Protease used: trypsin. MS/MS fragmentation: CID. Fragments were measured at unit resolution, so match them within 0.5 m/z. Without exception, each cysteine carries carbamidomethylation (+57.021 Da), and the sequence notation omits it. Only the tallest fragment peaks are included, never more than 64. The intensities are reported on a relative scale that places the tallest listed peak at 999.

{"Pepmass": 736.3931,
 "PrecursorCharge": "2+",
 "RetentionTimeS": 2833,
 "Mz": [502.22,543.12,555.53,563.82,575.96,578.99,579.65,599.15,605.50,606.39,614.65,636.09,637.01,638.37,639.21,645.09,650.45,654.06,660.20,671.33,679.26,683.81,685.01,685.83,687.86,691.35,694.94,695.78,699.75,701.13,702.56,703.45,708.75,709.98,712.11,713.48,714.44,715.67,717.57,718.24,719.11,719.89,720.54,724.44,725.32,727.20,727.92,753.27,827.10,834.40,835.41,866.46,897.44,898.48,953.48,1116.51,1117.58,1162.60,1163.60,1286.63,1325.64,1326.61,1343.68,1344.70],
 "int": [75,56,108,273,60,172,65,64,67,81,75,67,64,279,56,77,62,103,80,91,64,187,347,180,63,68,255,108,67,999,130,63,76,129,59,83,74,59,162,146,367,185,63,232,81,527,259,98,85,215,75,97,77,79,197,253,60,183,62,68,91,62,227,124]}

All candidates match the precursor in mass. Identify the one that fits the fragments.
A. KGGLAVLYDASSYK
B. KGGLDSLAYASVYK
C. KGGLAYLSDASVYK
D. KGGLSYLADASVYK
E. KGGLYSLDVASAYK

Option E, KGGLYSLDVASAYK.

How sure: 0.99
Identified fragments:
502.22 → b5-NH3
606.39 → b6
638.37 → y6
639.21 → y6+i
727.20 → precursor-H2O^2
753.27 → y7
834.40 → b8
835.41 → b8+i
866.46 → y8
953.48 → y9
1116.51 → y10
1117.58 → y10+i
1162.60 → b12
1163.60 → b12+i
1286.63 → y12
1325.64 → b13
1343.68 → y13
1344.70 → y13+i